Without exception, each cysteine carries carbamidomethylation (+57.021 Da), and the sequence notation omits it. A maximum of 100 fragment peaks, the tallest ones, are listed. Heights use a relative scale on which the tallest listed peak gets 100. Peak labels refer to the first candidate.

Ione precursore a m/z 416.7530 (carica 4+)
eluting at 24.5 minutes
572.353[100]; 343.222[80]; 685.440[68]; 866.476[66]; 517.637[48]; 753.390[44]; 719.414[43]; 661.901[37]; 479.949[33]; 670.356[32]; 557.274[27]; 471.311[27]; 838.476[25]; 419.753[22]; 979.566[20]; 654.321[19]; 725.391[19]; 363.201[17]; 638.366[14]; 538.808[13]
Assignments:
  471.311 y4
  572.353 y5 +T
  685.440 y6 +I
  343.222 y6²⁺
  661.901 y12²⁺
  719.414 y13²⁺ +D
  479.949 y13³⁺
  517.637 y14³⁺ +L
  979.566 b9
Top hit: LLDGIRDPVITKPAR
Reliability: very likely
Elemental formula: C74H130N22O21
Calculated monoisotopic mass: 1662.9781 Da
Error: +2.9 ppm
Matched intensity: 61%
Bond coverage: 6 of 14
Source protein: FAD/NAD(P)-binding oxidoreductase family protein (F11F8_15, Q9SF45)
Protein's organism: Arabidopsis thaliana
Neutral mass: 1662.983 Da
Stretches of unproven order: G4-V9, K12-R15

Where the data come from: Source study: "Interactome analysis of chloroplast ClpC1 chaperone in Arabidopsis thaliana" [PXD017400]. The sample originates from Arabidopsis thaliana. The sample: material: rosette leaf, StrepTactin affinity eluate. Proteolytic enzyme: trypsin. Measurements were performed with Q Exactive as the instrument.